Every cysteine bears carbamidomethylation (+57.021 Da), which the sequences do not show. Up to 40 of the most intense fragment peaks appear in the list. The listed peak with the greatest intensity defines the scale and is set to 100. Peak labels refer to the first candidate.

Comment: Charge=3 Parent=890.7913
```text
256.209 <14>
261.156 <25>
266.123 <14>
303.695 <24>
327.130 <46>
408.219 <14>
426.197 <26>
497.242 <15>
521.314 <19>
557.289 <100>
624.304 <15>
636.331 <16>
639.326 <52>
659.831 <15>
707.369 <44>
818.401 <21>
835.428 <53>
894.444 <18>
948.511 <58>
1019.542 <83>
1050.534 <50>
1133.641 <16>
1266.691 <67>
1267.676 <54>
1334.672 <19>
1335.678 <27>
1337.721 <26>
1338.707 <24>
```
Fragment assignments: y(2) = 261.156, y(3) = 408.219, y(5) = 636.331, y(6) = 707.369, y(7) = 835.428, y(8) = 948.511, y(9) = 1019.542, y(12) = 1334.672, b(5) = 639.326, b(8) = 894.444, b(10) = 1050.534, y(7)-NH3 = 818.401, b(13)-H2O^2+ = 624.304, b(14)-H2O^2+ = 659.831, parent^2+ = 1335.678, HQ internal = 266.123
Proposed sequence: ILM[Oxidation]HQPSAGVGGTASDIAIQADLFNK [90%]
Chemical formula: C116H188N32O38S | Calculated mass: 2669.3483 Da | Precursor error: +1.4 ppm | Backbone bonds with an ion: 11 of 25 | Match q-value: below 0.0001 | Protein match: ATP-dependent Clp protease proteolytic subunit (clpP, A0A9R0UC01) | Protein positions: 121-146 | Species: Amycolatopsis mediterranei

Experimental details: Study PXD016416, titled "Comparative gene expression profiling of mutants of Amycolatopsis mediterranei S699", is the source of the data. The biological material was derived from Amycolatopsis mediterranei S699. Recorded for this sample: material: cells. The proteins were cleaved with trypsin. Measured on Q Exactive.